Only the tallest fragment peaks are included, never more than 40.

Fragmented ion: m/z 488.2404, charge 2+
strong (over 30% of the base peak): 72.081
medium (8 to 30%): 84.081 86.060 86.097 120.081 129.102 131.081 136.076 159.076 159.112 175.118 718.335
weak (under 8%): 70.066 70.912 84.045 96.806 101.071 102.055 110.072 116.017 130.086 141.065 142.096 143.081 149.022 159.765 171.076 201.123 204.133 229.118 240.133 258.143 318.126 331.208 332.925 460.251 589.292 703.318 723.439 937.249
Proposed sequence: ASVEEEGVR
Conf.: 0.99
Not ruled out: nothing close
Modifications: none; Matched intensity: 58%; From protein: Cystatin-C (CST3, P01034); Protein positions: 42-50; Species: Homo sapiens; Observed mass: 974.466 Da; Residues whose order the peaks leave open: A1-S2, G7-V8
Explained peaks: 72.081 -> imm. V, 84.045 -> imm. E-H2O, 102.055 -> imm. E, 131.081 -> a2, 141.065 -> b2-H2O, 159.076 -> b2, 175.118 -> y1, 201.123 -> int VE-CO, 229.118 -> int VE, 240.133 -> b3-H2O, 258.143 -> b3, 331.208 -> y3, 460.251 -> y4, 589.292 -> y5, 718.335 -> y6

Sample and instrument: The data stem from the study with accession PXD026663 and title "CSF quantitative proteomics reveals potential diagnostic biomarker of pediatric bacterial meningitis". The sample was sourced from Homo sapiens. Conditions of this sample: material: cerebrospinal fluid. Peptides were generated by digestion with trypsin. Spectrometer: Q Exactive. Where isotope peaks gave a fragment's charge, it was converted to its singly charged m/z.